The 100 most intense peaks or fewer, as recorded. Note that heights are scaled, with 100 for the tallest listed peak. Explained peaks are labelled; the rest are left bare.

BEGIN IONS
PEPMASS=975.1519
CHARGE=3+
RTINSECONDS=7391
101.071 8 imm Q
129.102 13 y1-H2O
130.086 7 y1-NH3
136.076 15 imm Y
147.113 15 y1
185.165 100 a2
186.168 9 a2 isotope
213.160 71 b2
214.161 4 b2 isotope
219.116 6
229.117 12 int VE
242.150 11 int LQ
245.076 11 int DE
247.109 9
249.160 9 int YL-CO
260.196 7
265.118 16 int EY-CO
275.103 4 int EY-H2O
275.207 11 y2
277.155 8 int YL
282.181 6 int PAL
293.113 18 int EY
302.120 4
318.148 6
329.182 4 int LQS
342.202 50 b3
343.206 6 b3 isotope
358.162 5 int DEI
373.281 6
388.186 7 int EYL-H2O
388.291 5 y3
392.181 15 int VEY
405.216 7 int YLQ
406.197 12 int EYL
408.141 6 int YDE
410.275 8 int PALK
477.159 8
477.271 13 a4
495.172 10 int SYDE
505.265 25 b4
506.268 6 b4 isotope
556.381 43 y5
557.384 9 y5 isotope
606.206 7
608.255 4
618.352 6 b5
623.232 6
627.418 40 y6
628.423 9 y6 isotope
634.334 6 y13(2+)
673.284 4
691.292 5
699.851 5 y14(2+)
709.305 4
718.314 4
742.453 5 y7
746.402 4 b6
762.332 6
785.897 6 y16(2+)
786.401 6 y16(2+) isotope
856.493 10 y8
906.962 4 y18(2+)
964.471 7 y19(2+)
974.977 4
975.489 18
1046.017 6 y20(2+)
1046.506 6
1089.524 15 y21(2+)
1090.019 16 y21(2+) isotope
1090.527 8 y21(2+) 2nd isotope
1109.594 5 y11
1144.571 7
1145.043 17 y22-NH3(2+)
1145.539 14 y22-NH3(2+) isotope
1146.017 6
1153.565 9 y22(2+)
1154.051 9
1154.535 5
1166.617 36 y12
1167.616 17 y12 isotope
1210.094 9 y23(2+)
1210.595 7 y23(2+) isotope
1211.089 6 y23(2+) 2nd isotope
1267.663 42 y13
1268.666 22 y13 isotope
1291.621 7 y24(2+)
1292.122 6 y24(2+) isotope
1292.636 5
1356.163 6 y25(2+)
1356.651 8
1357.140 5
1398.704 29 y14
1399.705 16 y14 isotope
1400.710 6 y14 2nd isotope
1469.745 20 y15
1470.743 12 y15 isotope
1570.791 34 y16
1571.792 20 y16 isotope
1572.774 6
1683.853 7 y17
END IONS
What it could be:
- IVEYLQSYDEITAMTGD(-h2o)GVNDAPALKK | probable, 85%
Precursor error: +0.6 ppm; Explained intensity: 87%; Bond coverage: 22 of 26; Protein: Sarcoplasmic/endoplasmic reticulum calcium ATPase 1 (Atp2a1, Q8R429); Protein positions: 687-713; Precursor neutral mass: 2922.434 Da; Order not shown by the fragments: I1-V2, D17-V19, P23-A24

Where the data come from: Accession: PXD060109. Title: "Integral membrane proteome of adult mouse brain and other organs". Sample from Mus musculus. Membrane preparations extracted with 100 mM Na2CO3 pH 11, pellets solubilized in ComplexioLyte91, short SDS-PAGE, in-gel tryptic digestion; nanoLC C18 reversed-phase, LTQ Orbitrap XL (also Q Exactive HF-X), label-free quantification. Sample details: genotype: wild type; material: skeletal muscle; extract: integral membrane fraction (carbonate-extracted); time: adult. Proteolysis: trypsin.